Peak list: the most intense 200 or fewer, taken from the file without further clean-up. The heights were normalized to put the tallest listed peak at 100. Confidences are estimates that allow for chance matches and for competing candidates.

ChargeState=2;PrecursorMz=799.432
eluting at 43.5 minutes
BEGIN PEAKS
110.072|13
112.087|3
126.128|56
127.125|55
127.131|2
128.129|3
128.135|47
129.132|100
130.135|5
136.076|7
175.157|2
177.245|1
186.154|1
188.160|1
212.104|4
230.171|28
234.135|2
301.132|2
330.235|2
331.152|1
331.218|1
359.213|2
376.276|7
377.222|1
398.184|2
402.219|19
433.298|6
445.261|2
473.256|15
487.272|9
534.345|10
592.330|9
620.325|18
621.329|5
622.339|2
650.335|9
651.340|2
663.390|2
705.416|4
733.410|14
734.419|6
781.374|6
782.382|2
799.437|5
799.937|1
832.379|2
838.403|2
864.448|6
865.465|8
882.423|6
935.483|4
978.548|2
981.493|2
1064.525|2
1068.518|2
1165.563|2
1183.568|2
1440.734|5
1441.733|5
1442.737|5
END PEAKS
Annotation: 376.276 -> y1+, 433.298 -> y2+, 534.345 -> y3+, 663.390 -> y4+, 865.465 -> y6+, 978.548 -> y7+, 402.219 -> b2+, 473.256 -> b3+, 620.325 -> b4+, 733.410 -> b5+, 864.448 -> b6+, 935.483 -> b7+, 1064.525 -> b8+, 445.261 -> a3+, 592.330 -> a4+, 705.416 -> a5+, 799.437 -> precursor++, 230.171 -> intact tag, 126.128 -> reporter, 127.125 -> reporter, 127.131 -> reporter, 128.129 -> reporter, 128.135 -> reporter, 129.132 -> reporter, 130.135 -> reporter, 621.329 -> b4+ iso1, 734.419 -> b5+ iso1, 799.937 -> precursor++ iso1
Shortlist:
  (tmt)-GDAFIMAETGK(tmt) 99%
Modified residues: a TMT 6/10/11-plex tag on the N-terminus and a TMT 6/10/11-plex tag on K11; Monoisotopic mass: 1596.8587 Da; Matched intensity: 80%; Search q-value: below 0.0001; Source protein: Novel protein similar to human proliferation-associated 2G4 protein (PA2G4) (pa2g4a, Q8AW82)

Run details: Source species: Danio rerio. Sample conditions: material: testis; time: 21 days exposure. For digestion, trypsin was used. The experiment used Q Exactive as its mass spectrometer.